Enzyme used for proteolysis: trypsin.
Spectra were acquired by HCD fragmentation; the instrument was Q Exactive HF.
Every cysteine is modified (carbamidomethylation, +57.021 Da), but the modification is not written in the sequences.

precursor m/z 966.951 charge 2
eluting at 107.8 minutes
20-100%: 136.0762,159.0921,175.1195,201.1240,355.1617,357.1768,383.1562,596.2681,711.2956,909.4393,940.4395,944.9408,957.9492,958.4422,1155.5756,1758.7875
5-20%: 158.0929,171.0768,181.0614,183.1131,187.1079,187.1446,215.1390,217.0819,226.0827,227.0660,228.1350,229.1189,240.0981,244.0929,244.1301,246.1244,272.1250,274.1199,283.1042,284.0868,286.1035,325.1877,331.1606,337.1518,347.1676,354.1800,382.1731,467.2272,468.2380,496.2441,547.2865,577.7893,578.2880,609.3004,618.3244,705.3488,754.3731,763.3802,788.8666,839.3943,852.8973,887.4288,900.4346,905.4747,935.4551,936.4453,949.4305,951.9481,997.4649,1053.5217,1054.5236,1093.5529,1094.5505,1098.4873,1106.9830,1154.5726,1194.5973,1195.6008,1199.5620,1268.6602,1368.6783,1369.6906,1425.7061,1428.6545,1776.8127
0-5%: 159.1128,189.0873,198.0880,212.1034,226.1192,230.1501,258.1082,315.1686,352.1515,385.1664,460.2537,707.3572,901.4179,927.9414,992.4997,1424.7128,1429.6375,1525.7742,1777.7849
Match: none found
Neutral mass: 1931.887 Da